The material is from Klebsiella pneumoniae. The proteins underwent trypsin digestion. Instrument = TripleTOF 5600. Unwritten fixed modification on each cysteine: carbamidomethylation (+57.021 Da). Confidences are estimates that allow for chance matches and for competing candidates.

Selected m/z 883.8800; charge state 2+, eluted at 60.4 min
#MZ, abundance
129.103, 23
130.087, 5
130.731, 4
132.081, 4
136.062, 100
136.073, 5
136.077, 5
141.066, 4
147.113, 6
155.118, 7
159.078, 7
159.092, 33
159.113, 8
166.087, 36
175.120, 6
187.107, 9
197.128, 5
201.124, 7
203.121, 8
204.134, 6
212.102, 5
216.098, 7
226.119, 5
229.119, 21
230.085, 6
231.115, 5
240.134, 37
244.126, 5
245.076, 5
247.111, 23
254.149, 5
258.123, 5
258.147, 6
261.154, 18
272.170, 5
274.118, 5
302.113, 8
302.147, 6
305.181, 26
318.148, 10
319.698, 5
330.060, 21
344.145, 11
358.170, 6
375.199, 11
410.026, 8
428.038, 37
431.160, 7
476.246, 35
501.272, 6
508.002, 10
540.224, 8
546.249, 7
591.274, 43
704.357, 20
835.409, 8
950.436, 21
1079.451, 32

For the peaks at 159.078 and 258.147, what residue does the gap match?
With a residue mass of 99.068, valine (V) matches the gap of 99.069.

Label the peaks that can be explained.
- 147.113: y1 +K
- 261.154: y2 +N
- 375.199: y3 +N
- 476.246: y4 +T
- 591.274: y5 +D
- 704.357: y6 +I
- 835.409: y7 +M
- 950.436: y8 +D
- 1079.451: y9 +E
- 159.078: b2 +AS
- 258.147: b3 +V
- 129.103: y1-H2O
- 130.087: y1-NH3
- 244.126: y2-NH3
- 358.170: y3-NH3
- 141.066: b2-H2O
- 240.134: b3-H2O
- 344.145: internal VED
- 431.160: internal EDW
- 159.092: imm W

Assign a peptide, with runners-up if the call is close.
1) ASVEDWEDMIDTNNK: confident, 99%

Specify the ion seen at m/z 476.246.
At m/z 476.246: y4, corresponding to the last 4 residues (TNNK), charge 1+.